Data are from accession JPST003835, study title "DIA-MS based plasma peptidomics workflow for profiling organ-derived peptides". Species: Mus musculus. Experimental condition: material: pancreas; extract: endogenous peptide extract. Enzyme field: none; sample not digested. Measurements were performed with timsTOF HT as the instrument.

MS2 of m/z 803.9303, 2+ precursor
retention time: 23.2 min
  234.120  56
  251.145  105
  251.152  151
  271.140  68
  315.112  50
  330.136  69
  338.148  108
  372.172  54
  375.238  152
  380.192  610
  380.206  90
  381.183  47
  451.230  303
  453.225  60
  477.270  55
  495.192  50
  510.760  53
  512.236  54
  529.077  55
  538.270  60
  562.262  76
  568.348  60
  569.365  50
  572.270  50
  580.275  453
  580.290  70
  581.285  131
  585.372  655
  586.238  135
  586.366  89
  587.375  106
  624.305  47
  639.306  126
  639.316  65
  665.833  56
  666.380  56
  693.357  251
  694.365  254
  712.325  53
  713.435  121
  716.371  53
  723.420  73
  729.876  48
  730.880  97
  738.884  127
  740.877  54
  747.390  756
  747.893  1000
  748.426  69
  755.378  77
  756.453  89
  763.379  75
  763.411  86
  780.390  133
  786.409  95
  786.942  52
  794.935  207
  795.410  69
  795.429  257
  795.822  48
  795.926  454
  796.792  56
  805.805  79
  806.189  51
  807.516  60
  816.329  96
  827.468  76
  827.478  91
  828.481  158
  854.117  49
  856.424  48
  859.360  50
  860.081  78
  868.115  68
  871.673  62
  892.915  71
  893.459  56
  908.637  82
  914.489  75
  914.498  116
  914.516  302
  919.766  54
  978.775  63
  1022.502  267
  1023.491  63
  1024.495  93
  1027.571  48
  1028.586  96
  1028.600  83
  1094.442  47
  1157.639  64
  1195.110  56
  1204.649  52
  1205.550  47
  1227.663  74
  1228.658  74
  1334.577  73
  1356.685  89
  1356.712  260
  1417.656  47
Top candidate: IHEAEISNQPLSRL
Reliability: confident
Other contenders: none close
Mods: none | Calculated mass: 1605.8475 Da | Precursor mass error: -0.9 ppm | Matched intensity: 50% | Bonds covered: 10 of 13 | Organism: Mus musculus | Residues whose order the peaks leave open: P10-L11, S12-L14
What each peak is:
251.152	b2
338.148	internal HEA
375.238	y3
380.192	b3
451.230	b4
562.262	b5-H2O
568.348	y5-NH3
580.275	b5
585.372	y5
693.357	b6
713.435	y6
729.876	b13-NH3 2+
738.884	y13-NH3 2+
747.390	y13 2+
747.893	y13 2+ isotope
780.390	b7
794.935	precursor-H2O 2+
795.410	precursor-NH3 2+
827.478	y7
914.498	y8
1022.502	b9
1027.571	y9
1227.663	y11
1228.658	y11 isotope
1356.712	y12